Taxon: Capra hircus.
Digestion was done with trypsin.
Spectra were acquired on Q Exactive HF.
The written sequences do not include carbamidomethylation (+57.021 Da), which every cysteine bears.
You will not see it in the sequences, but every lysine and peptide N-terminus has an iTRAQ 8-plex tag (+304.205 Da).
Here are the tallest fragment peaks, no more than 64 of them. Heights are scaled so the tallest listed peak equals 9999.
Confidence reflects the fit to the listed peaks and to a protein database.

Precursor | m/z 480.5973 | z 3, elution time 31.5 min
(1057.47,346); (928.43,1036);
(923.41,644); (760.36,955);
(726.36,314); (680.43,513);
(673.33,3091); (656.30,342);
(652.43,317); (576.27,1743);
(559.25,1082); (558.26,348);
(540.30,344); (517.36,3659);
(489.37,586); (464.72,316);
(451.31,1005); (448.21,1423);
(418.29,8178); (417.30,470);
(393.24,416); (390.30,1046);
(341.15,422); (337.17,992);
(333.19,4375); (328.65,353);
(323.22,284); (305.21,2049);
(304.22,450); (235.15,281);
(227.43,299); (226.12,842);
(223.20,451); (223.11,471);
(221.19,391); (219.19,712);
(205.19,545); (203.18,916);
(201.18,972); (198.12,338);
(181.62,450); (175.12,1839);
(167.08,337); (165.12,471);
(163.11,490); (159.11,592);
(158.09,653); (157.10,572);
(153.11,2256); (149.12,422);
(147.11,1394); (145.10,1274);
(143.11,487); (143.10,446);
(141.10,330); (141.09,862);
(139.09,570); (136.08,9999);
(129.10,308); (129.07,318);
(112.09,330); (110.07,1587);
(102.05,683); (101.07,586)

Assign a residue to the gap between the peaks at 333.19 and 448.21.
The gap equals 115.02 and corresponds to aspartate (D), which has a residue mass of 115.03.

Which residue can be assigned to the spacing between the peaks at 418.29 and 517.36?
The spacing comes out at 99.07. That corresponds to valine (V), residue mass 99.07.

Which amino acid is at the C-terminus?
Residue: arginine (R).

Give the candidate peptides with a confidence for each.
{"IVYSPQDGTR": "almost certain"}

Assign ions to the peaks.
101.07 imm Q; 112.09 imm R-NH3; 136.08 imm Y; 158.09 y1-NH3; 175.12 y1; 198.12 int(PQ-CO); 226.12 int(PQ); 328.65 y6-NH3(2+); 333.19 y3; 337.17 y6(2+); 341.15 int(PQD); 390.30 a1; 418.29 b1; 448.21 y4; 489.37 a2; 517.36 b2; 558.26 y5-H2O; 559.25 y5-NH3; 576.27 y5; 652.43 a3; 656.30 y6-NH3; 673.33 y6; 680.43 b3; 760.36 y7; 923.41 y8

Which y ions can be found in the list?
y1, y3, y4, y5, y6, y7 and y8.

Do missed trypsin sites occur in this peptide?
None were missed.